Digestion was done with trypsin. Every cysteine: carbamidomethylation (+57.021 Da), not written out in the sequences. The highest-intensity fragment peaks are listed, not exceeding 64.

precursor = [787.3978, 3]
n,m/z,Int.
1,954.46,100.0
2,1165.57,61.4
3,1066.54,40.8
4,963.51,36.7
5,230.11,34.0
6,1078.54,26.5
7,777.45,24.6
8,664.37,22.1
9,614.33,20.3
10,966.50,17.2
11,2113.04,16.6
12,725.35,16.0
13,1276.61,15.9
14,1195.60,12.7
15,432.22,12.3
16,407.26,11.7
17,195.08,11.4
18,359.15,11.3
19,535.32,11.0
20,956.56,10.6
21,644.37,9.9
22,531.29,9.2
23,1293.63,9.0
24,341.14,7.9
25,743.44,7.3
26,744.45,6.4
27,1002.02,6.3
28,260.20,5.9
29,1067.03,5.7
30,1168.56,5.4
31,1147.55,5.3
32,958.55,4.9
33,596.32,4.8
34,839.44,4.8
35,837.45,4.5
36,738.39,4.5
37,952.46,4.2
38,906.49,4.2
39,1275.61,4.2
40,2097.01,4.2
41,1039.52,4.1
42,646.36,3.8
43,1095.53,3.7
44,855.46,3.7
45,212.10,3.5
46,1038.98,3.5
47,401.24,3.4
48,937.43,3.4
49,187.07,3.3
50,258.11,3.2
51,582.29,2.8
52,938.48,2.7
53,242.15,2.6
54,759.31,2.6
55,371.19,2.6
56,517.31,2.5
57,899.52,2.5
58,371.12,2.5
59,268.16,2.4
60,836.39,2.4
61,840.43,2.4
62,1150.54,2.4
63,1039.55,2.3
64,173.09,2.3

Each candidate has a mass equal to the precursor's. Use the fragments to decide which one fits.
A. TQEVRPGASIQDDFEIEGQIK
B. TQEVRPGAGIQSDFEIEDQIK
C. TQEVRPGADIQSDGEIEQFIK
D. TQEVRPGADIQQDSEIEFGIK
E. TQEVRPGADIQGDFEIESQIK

Answer: C
Totals of matched b and y ions: 8 for A, 5 for B, 17 for C, 9 for D and 9 for E.

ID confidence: very strong
Fragment matches: 187.07 (internal AD); 212.10 (b2-H2O); 230.11 (b2); 242.15 (internal IQ); 258.11 (internal QE); 260.20 (y2); 268.16 (y4 2+); 341.14 (b3-H2O); 359.15 (b3); 371.19 (internal IEQ); 407.26 (y3); 517.31 (y4-H2O); 535.32 (y4); 582.29 (internal PGADIQ); 596.32 (b5-H2O); 614.33 (b5); 646.36 (y5-H2O); 664.37 (y5); 777.45 (y6); 839.44 (b8); 906.49 (y7); 937.43 (b9-NH3); 954.46 (b9); 963.51 (y8); 1078.54 (y9); 1147.55 (y10-H2O); 1165.57 (y10); 1195.60 (b11); 1275.61 (y11-H2O); 1276.61 (y11-NH3); 1293.63 (y11); 2113.04 (y19-H2O)